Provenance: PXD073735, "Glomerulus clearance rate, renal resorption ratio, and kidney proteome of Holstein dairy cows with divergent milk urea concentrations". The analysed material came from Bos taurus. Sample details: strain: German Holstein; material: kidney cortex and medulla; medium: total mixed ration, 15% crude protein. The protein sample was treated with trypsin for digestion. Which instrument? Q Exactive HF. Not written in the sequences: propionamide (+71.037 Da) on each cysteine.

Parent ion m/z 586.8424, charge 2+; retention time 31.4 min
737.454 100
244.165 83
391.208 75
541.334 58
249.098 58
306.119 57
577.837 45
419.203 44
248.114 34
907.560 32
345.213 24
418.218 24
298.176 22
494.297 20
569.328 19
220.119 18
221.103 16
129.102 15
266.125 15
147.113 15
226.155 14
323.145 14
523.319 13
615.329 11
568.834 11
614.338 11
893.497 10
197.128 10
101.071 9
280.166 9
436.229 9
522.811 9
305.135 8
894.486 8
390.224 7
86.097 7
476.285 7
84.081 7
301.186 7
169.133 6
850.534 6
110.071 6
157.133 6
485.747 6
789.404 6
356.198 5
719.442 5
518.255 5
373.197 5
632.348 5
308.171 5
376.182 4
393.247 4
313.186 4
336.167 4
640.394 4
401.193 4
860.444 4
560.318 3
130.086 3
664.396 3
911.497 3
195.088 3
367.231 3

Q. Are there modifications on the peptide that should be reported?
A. The answer is no.

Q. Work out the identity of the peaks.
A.
737.454 → y7
244.165 → y2
541.334 → y5
249.098 → b2-NH3
306.119 → b3-NH3
577.837 → prec-H2O^2+
419.203 → b4-NH3
248.114 → b2-H2O
907.560 → y9
345.213 → y3
418.218 → b4-H2O
298.176 → int(PVT)
494.297 → int(PVPVT)
129.102 → y1-H2O
266.125 → b2
147.113 → y1
226.155 → y2-H2O
323.145 → b3
523.319 → y5-H2O
615.329 → b6-NH3
614.338 → b6-H2O
197.128 → int(PV)
101.071 → a1
280.166 → int(PVT-H2O)
436.229 → b4
522.811 → y10^2+
305.135 → b3-H2O
86.097 → immonium L/I
84.081 → immonium K-NH3
169.133 → int(PV-CO)
850.534 → y8
110.071 → immonium H
356.198 → b7-H2O^2+
719.442 → y7-H2O
632.348 → b6
308.171 → int(HGI)
393.247 → int(PVPV)
640.394 → y6
130.086 → y1-NH3
911.497 → b9-H2O
195.088 → int(HG)
367.231 → int(GIPV)

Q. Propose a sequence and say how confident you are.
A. QHGIPVPVTPK (confidence 99%)

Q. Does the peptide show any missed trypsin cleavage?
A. No missed cleavages.

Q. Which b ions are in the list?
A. b2, b3, b4 and b6.

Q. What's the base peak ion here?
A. Ion y7 is the peak at m/z 737.454: the last 7 residues (PVPVTPK), charge 1+.

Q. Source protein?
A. Argininosuccinate synthase (ASS1, P14568), residues 166 to 176.